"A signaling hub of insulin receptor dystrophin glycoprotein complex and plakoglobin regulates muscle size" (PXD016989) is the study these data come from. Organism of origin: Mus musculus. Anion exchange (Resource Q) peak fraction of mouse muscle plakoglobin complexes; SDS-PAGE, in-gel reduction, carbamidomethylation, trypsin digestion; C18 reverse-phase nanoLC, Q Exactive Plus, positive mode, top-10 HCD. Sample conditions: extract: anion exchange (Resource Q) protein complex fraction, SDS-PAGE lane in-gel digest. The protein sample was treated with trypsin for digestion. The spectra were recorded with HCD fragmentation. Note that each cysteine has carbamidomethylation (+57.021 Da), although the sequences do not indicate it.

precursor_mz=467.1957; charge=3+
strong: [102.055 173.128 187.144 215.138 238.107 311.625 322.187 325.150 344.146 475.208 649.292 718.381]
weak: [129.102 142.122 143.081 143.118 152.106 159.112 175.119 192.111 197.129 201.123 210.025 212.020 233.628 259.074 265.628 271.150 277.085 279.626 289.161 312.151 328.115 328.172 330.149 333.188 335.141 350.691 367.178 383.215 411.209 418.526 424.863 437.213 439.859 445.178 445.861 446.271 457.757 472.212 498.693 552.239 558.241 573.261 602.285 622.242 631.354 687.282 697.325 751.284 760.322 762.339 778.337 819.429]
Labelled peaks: 175.12 y1 | 322.19 y2 | 437.21 y3 | 552.24 y4 | 649.29 y5 | 325.15 y5^2 | 778.34 y6 | 271.15 b2 | 328.17 b3 | 475.21 b4 | 238.11 b4^2 | 622.24 b5 | 311.63 b5^2 | 751.28 b6 | 760.32 y6-18 | 411.21 b4-64 | 558.24 b5-64 | 687.28 b6-64 | 445.86 parent-64^3 | 259.07 M[Oxidation]E-18 internal | 277.09 M[Oxidation]E internal | 328.12 PDD internal | 102.06 imm(E)
ID: RNGM[Oxidation]M[Oxidation]EPDDFR - 99%
Elemental formula: C55H86N18O21S2; Theoretical neutral mass: 1398.5656 Da; Bonds covered: 9 of 10; Protein: Alpha-actinin-3 (Actn3, O88990); Location: 775-785; Protein's organism: Mus musculus; Residues the ladder does not order: R1-N2